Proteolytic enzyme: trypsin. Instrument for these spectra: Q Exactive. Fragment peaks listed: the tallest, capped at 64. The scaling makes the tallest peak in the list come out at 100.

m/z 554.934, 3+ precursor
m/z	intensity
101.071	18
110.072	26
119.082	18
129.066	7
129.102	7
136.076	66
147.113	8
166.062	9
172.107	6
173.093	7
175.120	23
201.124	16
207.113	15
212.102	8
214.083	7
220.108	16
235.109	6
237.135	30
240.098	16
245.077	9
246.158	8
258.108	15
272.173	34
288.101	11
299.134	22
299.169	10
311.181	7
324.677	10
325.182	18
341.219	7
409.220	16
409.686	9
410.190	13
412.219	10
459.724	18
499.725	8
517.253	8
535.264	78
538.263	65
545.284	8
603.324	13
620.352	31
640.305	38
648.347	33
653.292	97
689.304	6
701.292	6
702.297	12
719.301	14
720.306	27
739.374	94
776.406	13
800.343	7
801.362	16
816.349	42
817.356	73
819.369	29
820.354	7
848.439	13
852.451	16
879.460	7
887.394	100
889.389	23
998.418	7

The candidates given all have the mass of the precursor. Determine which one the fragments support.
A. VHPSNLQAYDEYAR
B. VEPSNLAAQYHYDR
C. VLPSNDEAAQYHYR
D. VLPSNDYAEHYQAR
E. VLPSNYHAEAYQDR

A, that is, VHPSNLQAYDEYAR. b and y ions matched: 12 for A, 1 for B, 1 for C, 2 for D and 1 for E.

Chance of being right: 99%
Peak identities: 887.394 is y7, 653.292 is y5, 535.264 is b5, 136.076 is imm(Y), 538.263 is y4, 816.349 is y6, 648.347 is b6, 620.352 is a6, 237.135 is b2, 110.072 is imm(H), 175.120 is y1, 299.134 is int(PSN), 101.071 is imm(Q), 409.220 is y3, 207.113 is int(AY-28), 776.406 is b7, 324.677 is b6^2, 412.219 is int(PSNL), 245.077 is int(DE), 517.253 is b5-18, 246.158 is y2, 998.418 is y8-17, 235.109 is int(AY)